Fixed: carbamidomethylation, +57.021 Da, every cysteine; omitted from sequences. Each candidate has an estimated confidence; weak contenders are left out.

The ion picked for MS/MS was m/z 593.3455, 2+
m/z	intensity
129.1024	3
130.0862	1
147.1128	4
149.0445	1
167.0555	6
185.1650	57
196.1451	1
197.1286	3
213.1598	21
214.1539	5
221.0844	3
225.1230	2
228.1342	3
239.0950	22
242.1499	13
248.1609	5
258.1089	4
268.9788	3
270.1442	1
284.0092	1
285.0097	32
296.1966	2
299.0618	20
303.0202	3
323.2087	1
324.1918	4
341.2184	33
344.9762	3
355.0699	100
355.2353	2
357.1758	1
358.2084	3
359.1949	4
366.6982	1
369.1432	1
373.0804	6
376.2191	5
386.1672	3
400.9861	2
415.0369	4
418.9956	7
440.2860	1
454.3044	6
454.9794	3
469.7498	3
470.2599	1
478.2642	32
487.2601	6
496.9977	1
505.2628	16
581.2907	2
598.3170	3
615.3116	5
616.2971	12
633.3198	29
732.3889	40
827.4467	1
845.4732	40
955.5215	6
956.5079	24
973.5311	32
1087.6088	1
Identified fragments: 185.1650 a2 | 845.4732 y7 | 732.3889 y6 | 341.2184 b3 | 478.2642 y8-H2O^2 | 973.5311 y8 | 633.3198 y5 | 956.5079 y8-NH3 | 213.1598 b2 | 505.2628 y4 | 242.1499 int(IQ) | 616.2971 y5-NH3 | 454.3044 b4 | 955.5215 y8-H2O | 376.2191 y3 | 248.1609 y2 | 615.3116 y5-H2O | 214.1539 int(IQ-CO) | 147.1128 y1 | 324.1918 b3-NH3 | 359.1949 y3-NH3 | 258.1089 int(QE) | 129.1024 y1-H2O | 228.1342 int(VQ) | 358.2084 y3-H2O | 386.1672 int(QEQ) | 355.2353 int(IQL) | 130.0862 y1-NH3 | 366.6982 y6^2 | 470.2599 int(LVQE) | 357.1758 int(VQE) | 323.2087 b3-H2O
Candidate: VIQLVQEQTK
ID confidence: 0.99
Modified residues: none
Elemental formula: C52H92N14O17
Monoisotopic mass: 1184.6765 Da
Mass error: -0.0 ppm
Share of listed intensity explained: 63%
From protein: Fanconi anemia core complex-associated protein 24 (FAAP24, Q9BTP7)
Protein positions: 129-138
Precursor neutral mass: 1184.676 Da

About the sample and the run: The sample originates from Homo sapiens. The fragmentation method was HCD.